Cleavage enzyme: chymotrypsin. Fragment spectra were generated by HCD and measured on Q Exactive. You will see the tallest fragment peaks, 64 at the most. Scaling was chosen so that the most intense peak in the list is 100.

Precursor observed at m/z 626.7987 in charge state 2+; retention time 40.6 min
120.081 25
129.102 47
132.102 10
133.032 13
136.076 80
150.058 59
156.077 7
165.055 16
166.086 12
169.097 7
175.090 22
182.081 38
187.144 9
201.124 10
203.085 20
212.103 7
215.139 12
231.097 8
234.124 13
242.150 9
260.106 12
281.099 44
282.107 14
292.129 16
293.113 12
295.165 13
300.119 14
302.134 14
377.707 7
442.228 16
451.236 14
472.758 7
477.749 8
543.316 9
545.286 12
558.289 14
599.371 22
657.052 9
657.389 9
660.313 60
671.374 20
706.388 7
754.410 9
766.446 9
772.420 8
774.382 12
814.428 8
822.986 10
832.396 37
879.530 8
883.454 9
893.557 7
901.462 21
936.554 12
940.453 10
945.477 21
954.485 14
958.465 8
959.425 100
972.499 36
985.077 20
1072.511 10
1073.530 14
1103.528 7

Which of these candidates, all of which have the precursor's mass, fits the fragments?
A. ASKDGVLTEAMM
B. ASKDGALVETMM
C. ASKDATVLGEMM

A
Matched b and y ions per candidate: 8 for A, 4 for B and 4 for C.

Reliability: 99%
Fragment annotation: 150.058 -> y1+, 281.099 -> y2+, 302.134 -> internal-TEA, 377.707 -> b8-H2O++, 442.228 -> b9-H2O++, 451.236 -> b9++, 477.749 -> b10-H2O++, 558.289 -> b6+, 671.374 -> b7+, 754.410 -> b8-H2O+, 772.420 -> b8+, 883.454 -> b9-H2O+, 901.462 -> b9+, 954.485 -> b10-H2O+, 972.499 -> b10+